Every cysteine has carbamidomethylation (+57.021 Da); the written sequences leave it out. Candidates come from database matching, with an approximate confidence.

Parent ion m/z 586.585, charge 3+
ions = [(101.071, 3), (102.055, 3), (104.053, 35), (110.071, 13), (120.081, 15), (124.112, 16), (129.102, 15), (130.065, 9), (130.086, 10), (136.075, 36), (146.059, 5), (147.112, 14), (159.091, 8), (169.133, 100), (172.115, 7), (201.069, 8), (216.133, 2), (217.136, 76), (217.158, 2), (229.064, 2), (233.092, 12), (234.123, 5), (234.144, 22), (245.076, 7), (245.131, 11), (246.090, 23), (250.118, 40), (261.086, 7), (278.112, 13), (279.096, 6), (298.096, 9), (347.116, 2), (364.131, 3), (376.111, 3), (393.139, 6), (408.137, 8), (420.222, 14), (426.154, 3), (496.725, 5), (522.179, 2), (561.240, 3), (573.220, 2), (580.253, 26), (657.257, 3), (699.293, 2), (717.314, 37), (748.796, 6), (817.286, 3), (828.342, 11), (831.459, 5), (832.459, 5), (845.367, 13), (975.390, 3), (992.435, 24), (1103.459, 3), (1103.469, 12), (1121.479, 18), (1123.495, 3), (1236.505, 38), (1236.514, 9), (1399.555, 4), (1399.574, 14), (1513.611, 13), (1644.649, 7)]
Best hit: IMNYDEFQHCWSK [firm]
Matched intensity: 71%
Bond coverage: 12 of 12
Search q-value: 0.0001
Order not shown by the fragments: none
Fragment annotation:
147.112	y(1)
234.144	y(2)
420.222	y(3)
580.253	y(4)
717.314	y(5)
845.367	y(6)
992.435	y(7)
496.725	y(7) 2+
1121.479	y(8)
561.240	y(8) 2+
1236.514	y(9)
1399.574	y(10)
1513.611	y(11)
1644.649	y(12)
245.131	b(2)
129.102	y(1)-H2O
130.086	y(1)-NH3
216.133	y(2)-H2O
699.293	y(5)-H2O
828.342	y(6)-NH3
1103.469	y(8)-H2O
748.796	y(11)-NH3 2+
217.136	a(2)
245.076	DE internal
246.090	MN internal
250.118	NY-CO internal
278.112	NY internal
279.096	YD internal
298.096	HC internal
347.116	CW internal
393.139	NYD internal
408.137	YDE internal
426.154	QHC internal
522.179	NYDE internal
573.220	FQHC internal
101.071	imm Q
102.055	imm E
104.053	imm M
110.071	imm H
120.081	imm F
136.075	imm Y
159.091	imm W

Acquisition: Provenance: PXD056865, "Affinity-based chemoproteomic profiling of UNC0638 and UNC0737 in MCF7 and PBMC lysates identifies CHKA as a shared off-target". The biological material was derived from Homo sapiens. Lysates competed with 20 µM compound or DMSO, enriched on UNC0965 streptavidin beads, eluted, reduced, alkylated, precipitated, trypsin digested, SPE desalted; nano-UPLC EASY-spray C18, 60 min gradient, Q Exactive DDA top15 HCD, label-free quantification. Experimental condition: strain: peripheral blood mononuclear cells; material: whole cell lysate; extract: affinity pull-down on immobilised UNC0965 (biotinylated UNC0638). The peptides result from digestion with trypsin. Measured on Q Exactive. Fragment peaks have been charge-reduced to 1+ wherever their charge could be determined.